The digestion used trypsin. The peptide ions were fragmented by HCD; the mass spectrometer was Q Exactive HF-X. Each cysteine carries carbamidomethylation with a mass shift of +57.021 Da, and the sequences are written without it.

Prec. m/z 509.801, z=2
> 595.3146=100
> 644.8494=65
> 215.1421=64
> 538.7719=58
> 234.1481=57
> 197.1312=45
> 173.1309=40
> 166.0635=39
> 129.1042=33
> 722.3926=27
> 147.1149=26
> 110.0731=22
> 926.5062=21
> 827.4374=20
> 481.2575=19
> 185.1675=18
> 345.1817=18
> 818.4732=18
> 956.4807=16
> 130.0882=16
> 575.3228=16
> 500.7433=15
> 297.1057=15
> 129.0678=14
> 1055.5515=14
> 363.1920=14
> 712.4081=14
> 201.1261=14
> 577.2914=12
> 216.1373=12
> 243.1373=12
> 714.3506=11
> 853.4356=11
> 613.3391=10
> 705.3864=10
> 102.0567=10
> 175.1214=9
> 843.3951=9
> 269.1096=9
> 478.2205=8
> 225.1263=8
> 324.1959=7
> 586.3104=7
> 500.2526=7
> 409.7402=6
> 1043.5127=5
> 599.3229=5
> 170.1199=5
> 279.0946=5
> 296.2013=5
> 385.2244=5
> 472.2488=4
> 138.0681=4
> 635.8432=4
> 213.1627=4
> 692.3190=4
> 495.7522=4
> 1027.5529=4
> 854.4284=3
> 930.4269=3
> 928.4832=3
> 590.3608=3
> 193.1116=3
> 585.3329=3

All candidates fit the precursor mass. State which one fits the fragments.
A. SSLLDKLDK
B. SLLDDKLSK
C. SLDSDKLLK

Answer: B

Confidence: very strong
Fragment matches: 129.10 y_1-H2O; 130.09 y_1-NH3; 147.11 y_1; 173.13 a_2; 201.13 b_2; 216.14 y_2-H2O; 234.15 y_2; 296.20 b_3-H2O; 409.74 y_7^2+; 590.36 y_5; 705.39 y_6; 818.47 y_7